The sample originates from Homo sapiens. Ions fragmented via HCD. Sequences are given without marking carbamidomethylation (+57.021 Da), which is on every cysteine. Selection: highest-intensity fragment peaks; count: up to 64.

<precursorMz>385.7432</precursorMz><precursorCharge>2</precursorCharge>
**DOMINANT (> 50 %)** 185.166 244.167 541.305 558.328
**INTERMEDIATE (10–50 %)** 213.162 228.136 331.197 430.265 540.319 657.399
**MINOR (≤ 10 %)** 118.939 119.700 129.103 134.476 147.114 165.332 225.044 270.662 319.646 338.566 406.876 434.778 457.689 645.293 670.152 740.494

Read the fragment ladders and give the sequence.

The precursor is at m/z 385.7432, its charge is 2+, and its neutral mass is 769.472 Da.

We read the y series from the C-terminus, starting from water plus a proton (19.018):
y1 147.114: +128.096 = K
y2 244.167: +97.053 = P
y3 331.197: +87.030 = S
y4 430.265: +99.068 = V
y5 558.328: +128.063 = Q
y6 657.399: +99.071 = V
Mass difference, last y ion to MH+: 113.08 = L/I

Sequence matched: IVQVSPK (theoretical mass 769.470 Da). The mass differences alone cannot distinguish L from I.

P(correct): 99%
Assignments: 185.166 = a2 | 558.328 = y5 | 244.167 = y2 | 541.305 = y5-17 | 657.399 = y6 | 331.197 = y3 | 213.162 = b2 | 540.319 = y5-18 | 430.265 = y4 | 228.136 = int(VQ) | 147.114 = y1 | 129.103 = y1-18 | 270.662 = y5-18^2